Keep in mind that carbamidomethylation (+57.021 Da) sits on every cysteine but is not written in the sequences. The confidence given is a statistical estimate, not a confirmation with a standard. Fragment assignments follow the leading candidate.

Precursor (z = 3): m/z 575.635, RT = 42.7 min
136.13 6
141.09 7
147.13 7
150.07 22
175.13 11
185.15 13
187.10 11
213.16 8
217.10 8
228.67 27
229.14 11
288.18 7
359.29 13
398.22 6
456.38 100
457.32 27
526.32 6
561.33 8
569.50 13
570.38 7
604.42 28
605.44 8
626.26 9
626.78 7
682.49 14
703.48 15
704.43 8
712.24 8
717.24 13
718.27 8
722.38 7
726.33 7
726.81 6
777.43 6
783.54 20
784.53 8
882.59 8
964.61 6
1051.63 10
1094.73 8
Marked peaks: immonium Y = 136.13 | y1 = 147.13 | b4 = 398.22 | y9++ = 526.32 | y5 = 604.42 | y5 isotope = 605.44 | y6 = 703.48 | y6 isotope = 704.43 | y8 = 964.61 | y9 = 1051.63
Sequences that fit:
- GPQDYISNFVSEIKK (secure)
Mods: none
Calculated mass: 1723.8781 Da
Bonds covered: 6 of 14
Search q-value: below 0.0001
From protein: Aminotransferase (Nmar_0177, A9A1V2)
Species: Nitrosopumilus maritimus
Neutral mass: 1723.883 Da

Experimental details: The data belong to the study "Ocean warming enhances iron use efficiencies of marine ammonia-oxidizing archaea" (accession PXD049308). In terms of species, the sample is from Nitrosopumilus maritimus SCM1. Recorded for this sample: strain: SCM1; material: whole cells; medium: trace metal clean medium with 1 mM ammonia. Protease used: trypsin. MS used: Orbitrap Fusion. Fragments were measured at unit resolution, so match them within 0.5 m/z.